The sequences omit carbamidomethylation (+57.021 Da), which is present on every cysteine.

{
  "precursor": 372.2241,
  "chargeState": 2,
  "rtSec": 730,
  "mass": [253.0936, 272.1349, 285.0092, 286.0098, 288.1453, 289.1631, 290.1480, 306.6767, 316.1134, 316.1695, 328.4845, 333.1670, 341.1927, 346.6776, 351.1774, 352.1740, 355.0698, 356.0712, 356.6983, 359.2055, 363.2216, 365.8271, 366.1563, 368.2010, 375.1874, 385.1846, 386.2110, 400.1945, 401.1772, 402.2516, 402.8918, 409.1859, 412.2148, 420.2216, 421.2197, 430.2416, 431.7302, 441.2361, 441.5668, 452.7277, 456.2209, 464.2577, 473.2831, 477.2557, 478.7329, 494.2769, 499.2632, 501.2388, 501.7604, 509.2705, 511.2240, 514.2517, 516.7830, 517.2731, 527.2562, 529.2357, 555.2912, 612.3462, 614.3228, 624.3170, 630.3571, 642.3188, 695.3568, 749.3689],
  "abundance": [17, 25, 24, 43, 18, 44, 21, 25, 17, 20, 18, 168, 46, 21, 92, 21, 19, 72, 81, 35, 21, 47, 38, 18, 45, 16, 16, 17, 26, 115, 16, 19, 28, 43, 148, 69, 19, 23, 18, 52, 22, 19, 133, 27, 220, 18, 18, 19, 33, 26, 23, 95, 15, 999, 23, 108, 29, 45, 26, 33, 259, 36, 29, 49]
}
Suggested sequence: ILSASRP (confident)
Monoisotopic mass: 742.4337 Da | Error: -0.1 ppm | Intensity explained: 39% | Bonds covered: 4 of 6 | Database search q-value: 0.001 | Protein's organism: Myxococcus xanthus | Residues the ladder does not order: S5-P7
Fragment matches:
  517.2731 y5+
  630.3571 y6+
  430.2416 y4+
  341.1927 y3-H2O+
  612.3462 y6-H2O+
  359.2055 y3+
  306.6767 y6-H2O++
  363.2216 prec-H2O++
  499.2632 y5-H2O+

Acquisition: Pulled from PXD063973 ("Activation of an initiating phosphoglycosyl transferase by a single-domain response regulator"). This one is from Myxococcus xanthus DK 1622. Conditions of this sample: strain: DK1622 background; material: cells. Proteins were subjected to digestion with trypsin. Mass spectrometer: Orbitrap Exploris 480. Fragmentation method: HCD.